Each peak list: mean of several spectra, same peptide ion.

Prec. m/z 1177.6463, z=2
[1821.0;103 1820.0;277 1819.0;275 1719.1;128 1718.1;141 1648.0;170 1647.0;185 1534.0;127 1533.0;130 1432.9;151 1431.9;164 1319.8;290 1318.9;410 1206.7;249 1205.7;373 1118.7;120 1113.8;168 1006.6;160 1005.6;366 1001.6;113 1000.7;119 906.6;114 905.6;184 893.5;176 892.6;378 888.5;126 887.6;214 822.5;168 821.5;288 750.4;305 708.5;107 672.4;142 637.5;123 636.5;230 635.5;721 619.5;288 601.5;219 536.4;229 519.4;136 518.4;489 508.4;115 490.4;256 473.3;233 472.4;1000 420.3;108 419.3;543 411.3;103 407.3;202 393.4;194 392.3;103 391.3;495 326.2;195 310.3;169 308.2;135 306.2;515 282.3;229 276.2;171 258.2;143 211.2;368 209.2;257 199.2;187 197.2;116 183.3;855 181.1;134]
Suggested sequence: EPPLVTANTILSILAADYPVEK
Assignment confidence: 99%
Modified residues: none
Formula: C108H176N24O34
Backbone bonds with an ion: 15 of 21
Residues the ladder does not order: E1-V5, P19-V20, E21-K22
Fragment assignments: y4 472.4, y5 635.5, b4-18 419.3, b3-18 306.2, b5-18 518.4, y12 1318.9, y8 892.6, y11 1205.7, y9 1005.6, y6 750.4, y12 iso1 1319.8, b6-18 619.5, y7 821.5, y17 iso1 1820.0, y17 1819.0, b2-18 209.2, y11 iso1 1206.7, y4 iso1 473.3, y5 iso1 636.5, b5 536.4, a2 199.2, y15 1647.0, b9-18 905.6, y8 iso1 893.5, y2 276.2, y15 iso1 1648.0, b8 822.5, y13 1431.9, y9 iso1 1006.6, y13 iso1 1432.9, y2-18 258.2, y16 1718.1, b5-18 iso1 519.4, y14 1533.0, y16 iso1 1719.1, b15 1534.0, b6 637.5, y10 1118.7, a5 508.4, b4-18 iso1 420.3, b7 708.5

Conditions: Material from Zea mays was analysed. Frag. method: HCD. MS2 resolution: low (0.5 m/z tolerance).